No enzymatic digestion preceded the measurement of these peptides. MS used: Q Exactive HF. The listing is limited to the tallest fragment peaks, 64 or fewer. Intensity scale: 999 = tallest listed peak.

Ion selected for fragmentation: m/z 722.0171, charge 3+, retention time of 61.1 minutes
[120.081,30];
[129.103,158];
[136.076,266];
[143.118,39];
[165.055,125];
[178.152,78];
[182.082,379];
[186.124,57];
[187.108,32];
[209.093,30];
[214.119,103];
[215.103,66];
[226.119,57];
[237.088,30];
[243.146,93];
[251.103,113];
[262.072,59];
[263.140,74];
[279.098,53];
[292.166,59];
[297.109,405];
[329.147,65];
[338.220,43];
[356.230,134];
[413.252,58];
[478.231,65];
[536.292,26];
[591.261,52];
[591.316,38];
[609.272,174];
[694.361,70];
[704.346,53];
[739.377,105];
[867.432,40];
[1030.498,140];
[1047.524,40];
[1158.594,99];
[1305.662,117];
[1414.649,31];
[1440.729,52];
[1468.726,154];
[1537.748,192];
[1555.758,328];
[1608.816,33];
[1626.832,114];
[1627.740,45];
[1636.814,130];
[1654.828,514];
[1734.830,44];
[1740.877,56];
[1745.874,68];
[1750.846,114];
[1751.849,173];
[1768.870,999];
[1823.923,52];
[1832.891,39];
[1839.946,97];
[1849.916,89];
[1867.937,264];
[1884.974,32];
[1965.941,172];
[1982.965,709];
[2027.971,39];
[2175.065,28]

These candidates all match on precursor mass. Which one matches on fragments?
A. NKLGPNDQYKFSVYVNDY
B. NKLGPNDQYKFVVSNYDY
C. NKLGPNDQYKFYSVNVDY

C fits best.

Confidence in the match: 98%
Peaks accounted for: 1768.870 b(15), 1982.965 b(17), 1654.828 b(14), 297.109 y(2), 182.082 y(1), 1555.758 b(13), 136.076 imm. Y, 1867.937 b(16), 1537.748 b(13)-H2O, 1751.849 b(15)-NH3, 1965.941 b(17)-NH3, 1468.726 b(12), 1030.498 b(9), 356.230 b(3), 1636.814 b(14)-H2O, 1305.662 b(11), 1626.832 a(14), 1750.846 b(15)-H2O, 251.103 internal-YS, 739.377 b(7), 214.119 internal-VN, 1158.594 b(10), 1839.946 a(16), 243.146 b(2), 1849.916 b(16)-H2O, 215.103 internal-VD, 329.147 internal-NVD, 292.166 internal-YK, 413.252 b(4), 186.124 internal-VN-CO, 226.119 b(2)-NH3, 1740.877 a(15), 279.098 y(2)-H2O, 1440.729 a(12), 338.220 b(3)-H2O, 867.432 b(8), 187.108 internal-SV, 120.081 imm. F